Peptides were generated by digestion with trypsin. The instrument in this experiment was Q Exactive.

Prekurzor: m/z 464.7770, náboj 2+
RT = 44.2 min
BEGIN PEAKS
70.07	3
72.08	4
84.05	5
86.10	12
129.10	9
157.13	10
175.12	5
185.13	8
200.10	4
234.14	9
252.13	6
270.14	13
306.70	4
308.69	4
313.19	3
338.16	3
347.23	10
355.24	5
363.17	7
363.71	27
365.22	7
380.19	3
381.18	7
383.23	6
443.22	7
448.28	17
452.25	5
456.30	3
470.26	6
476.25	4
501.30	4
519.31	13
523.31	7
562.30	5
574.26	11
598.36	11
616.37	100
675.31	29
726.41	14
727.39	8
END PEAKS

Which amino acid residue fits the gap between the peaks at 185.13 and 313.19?
It works out to 128.06, which fits glutamine (Q) (residue mass 128.06).

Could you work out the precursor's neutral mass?
927.539 Da. Working: subtract the proton mass 1.00728 from the m/z, then multiply by 2.

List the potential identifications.
LAQPATLSK
Posterior probability: 0.99

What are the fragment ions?
234.14 is y2 | 347.23 is y3 | 448.28 is y4 | 519.31 is y5 | 616.37 is y6 | 308.69 is y6²⁺ | 185.13 is b2 | 313.19 is b3 | 129.10 is y1-H2O | 501.30 is y5-H2O | 598.36 is y6-H2O | 363.71 is y7-H2O²⁺ | 157.13 is a2 | 200.10 is internal AQ | 252.13 is internal PAT-H2O | 270.14 is internal PAT | 383.23 is internal PATL | 470.26 is internal PATLS | 70.07 is Imm-P | 84.05 is Imm-Q-NH3 | 86.10 is Imm-L/I